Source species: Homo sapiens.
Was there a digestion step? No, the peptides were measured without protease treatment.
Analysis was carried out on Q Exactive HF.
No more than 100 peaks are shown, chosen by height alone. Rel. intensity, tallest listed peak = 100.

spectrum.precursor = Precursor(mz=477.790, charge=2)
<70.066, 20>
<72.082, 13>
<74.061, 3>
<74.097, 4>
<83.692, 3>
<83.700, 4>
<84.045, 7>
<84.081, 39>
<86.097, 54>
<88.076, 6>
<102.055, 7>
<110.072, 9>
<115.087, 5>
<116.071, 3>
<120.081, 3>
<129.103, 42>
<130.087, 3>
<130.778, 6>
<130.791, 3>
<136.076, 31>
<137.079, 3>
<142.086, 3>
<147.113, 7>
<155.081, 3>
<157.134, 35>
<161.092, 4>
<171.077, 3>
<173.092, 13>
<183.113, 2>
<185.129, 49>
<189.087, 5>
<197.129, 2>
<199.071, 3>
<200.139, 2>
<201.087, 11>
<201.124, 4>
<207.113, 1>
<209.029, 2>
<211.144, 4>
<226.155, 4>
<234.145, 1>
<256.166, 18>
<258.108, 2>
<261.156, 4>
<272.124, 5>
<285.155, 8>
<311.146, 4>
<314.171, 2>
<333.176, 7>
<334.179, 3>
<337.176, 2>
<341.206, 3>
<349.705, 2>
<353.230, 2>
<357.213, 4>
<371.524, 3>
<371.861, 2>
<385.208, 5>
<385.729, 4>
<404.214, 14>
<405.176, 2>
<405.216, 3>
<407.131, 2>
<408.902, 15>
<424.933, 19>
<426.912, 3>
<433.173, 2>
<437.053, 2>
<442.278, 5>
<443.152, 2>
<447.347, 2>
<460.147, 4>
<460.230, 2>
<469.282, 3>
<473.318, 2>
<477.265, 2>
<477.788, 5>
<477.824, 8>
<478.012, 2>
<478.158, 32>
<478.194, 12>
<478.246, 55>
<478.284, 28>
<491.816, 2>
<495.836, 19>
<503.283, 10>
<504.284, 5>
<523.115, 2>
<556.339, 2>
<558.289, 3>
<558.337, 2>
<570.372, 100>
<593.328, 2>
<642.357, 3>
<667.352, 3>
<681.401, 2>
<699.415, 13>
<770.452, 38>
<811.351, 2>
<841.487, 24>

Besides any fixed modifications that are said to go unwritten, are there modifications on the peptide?
No.

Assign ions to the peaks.
147.113: y1
473.318: y4
570.372: y5
699.415: y6
770.452: y7
385.729: y7++
841.487: y8
185.129: b2
256.166: b3
385.208: b4
129.103: y1-H2O
130.087: y1-NH3
200.139: y2-H2O
201.124: y2-NH3
681.401: y6-H2O
341.206: y6-H2O++
157.134: a2
357.213: a4
469.282: precursor-NH3++
477.788: precursor++
173.092: int AE-CO
197.129: int PV
201.087: int AE
272.124: int AAE
353.230: int PVR
70.066: imm. P
72.082: imm. V
84.045: imm. E-H2O
84.081: imm. K-NH3
86.097: imm. L/I
102.055: imm. E

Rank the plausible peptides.
LAAEPVRAK
Estimated probability: 99%
Alternative assignments: nothing close

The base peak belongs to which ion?
The peak at m/z 570.372 belongs to y5, i.e. the last 5 residues (PVRAK), charge 1+.

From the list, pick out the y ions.
y1, y4, y5, y6, y7 and y8.

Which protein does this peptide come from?
UBX domain-containing protein 6 (UBXN6, Q9BZV1), residues 261 to 269.